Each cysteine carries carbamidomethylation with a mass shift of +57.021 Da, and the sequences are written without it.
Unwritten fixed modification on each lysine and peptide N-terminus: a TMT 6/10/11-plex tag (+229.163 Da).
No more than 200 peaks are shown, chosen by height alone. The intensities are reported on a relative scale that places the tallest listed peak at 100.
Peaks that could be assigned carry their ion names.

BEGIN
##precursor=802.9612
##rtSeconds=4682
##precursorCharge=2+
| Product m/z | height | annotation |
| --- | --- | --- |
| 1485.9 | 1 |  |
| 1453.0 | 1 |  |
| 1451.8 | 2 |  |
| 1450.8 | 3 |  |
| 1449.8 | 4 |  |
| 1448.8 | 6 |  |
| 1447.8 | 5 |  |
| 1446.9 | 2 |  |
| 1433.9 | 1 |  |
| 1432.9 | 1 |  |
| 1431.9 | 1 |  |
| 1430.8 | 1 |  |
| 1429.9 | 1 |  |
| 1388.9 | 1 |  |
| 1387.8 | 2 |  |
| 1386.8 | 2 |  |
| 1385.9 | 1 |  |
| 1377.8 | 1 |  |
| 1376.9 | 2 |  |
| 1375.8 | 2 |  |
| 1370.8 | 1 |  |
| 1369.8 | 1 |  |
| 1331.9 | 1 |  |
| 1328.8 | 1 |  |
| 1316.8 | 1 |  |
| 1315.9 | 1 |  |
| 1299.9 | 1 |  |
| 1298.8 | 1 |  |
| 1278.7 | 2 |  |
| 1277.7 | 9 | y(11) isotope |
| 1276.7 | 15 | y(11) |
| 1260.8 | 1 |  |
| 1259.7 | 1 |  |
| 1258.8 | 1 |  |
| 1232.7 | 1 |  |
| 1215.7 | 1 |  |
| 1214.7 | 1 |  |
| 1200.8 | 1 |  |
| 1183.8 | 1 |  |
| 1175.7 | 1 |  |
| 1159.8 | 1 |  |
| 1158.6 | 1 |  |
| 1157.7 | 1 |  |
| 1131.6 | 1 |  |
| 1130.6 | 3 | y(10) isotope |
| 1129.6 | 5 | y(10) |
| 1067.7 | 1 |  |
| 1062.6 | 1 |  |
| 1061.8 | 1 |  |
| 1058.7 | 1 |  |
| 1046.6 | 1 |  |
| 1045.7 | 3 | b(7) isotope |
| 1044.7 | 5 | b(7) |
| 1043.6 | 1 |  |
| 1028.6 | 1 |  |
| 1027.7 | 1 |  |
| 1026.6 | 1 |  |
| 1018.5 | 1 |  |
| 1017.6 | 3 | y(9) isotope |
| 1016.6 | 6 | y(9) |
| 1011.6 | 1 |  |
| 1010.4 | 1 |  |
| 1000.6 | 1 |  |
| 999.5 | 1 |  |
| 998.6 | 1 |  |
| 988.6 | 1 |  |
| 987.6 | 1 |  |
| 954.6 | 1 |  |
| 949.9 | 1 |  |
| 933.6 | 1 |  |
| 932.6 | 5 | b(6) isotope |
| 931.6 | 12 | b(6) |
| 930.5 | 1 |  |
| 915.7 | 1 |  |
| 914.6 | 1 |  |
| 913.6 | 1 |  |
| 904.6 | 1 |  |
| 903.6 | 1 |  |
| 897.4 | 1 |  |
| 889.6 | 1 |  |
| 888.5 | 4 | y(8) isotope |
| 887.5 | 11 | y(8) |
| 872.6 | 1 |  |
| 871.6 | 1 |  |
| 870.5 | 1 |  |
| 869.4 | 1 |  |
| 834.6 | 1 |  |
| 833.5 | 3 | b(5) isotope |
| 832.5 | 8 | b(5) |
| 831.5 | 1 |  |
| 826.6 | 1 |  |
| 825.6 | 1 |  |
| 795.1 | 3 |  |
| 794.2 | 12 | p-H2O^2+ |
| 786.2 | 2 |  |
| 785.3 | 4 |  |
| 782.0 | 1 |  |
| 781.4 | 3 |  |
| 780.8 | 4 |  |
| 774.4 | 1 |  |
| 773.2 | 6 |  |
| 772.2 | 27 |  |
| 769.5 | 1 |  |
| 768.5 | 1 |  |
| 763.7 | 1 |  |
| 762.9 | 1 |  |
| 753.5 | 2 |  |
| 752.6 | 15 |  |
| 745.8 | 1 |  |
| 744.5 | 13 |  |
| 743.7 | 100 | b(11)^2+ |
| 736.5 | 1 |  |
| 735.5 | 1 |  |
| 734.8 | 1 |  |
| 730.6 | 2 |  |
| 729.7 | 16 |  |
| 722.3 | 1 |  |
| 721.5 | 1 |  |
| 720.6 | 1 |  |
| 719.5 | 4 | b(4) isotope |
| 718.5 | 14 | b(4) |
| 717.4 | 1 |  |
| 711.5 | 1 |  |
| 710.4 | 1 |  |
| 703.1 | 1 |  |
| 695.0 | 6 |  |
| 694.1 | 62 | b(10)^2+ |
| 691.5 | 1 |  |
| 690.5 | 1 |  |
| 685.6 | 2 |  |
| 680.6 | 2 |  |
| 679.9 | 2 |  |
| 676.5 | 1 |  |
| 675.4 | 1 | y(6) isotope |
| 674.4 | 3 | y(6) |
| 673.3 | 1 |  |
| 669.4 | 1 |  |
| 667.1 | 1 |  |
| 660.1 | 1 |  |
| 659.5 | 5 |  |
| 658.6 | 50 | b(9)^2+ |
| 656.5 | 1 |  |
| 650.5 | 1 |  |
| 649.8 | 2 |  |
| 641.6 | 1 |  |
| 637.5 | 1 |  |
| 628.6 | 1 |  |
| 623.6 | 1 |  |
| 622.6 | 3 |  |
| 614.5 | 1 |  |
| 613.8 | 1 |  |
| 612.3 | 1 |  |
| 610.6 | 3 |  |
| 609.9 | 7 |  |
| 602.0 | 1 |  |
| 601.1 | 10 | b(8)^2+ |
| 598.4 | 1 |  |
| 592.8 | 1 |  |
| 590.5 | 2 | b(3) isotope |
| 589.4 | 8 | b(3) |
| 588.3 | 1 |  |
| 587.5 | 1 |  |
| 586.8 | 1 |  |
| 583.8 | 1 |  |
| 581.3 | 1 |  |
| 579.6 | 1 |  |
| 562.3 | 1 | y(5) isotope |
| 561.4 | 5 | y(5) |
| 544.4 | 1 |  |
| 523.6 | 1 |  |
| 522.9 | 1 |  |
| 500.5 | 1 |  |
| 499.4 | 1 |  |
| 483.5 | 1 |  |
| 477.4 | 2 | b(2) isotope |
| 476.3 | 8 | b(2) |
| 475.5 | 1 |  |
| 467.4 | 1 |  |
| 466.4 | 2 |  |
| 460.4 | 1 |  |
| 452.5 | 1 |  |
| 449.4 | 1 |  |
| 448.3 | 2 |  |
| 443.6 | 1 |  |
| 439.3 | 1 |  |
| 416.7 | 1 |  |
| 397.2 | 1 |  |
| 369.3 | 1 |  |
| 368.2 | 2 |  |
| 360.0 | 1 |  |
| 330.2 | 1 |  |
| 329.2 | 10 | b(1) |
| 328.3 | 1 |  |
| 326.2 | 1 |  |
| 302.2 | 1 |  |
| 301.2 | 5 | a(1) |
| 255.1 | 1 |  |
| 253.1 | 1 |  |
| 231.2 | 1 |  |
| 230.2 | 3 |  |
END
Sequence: VFLENVIRDAVT (confident)
Mods: only the fixed ones | Calculated monoisotopic mass: 1603.9136 Da | Intensity explained: 62% | Cleavages seen: 11 of 11 | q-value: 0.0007 | Organism: Homo sapiens | Neutral mass: 1603.908 Da | Cleavage: one end was not made by the enzyme

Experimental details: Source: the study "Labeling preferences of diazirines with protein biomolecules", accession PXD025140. Sample organism: Homo sapiens. The sample: strain: SK-N-SH; material: cells; extract: streptavidin enrichment of probe-labelled proteins, tryptic peptides; fraction: fraction 4. Enzymatic digestion was performed using trypsin. MS/MS on Orbitrap Fusion, fragmentation by CID. The fragment scans are low resolution (about ±0.5 m/z).